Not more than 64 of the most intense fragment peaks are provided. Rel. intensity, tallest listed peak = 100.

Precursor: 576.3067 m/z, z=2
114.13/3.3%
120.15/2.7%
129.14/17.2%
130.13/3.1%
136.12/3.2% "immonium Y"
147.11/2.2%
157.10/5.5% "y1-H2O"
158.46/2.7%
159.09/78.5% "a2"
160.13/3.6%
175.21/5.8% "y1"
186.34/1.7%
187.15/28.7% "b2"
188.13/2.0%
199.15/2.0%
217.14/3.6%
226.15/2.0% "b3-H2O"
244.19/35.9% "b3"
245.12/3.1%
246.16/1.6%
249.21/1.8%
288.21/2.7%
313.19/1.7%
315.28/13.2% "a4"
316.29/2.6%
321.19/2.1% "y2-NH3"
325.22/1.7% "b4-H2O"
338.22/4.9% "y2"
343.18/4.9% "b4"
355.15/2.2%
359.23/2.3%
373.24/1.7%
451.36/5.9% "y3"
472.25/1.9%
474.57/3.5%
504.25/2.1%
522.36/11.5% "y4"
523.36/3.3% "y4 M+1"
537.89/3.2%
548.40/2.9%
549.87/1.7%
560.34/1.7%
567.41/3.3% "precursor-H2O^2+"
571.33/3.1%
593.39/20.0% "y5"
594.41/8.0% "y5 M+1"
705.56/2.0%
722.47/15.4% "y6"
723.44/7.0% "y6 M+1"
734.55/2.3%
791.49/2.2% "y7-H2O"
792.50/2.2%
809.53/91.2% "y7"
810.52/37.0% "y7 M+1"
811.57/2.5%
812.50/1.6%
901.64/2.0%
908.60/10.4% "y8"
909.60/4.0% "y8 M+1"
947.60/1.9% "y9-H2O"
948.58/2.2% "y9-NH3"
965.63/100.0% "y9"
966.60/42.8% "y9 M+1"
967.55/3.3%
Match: SVGVSEAALYR
P(correct): 99%
Modifications: none
Chemical formula: C50H82N14O17
Calculated monoisotopic mass: 1150.5982 Da
Precursor mass error: +0.5 ppm
Backbone bonds with an ion: 9 of 10
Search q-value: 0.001

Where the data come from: Protease for the digest: trypsin. Fragment spectra were generated by HCD and measured on Orbitrap Fusion. The fragment scans are low resolution (about ±0.5 m/z).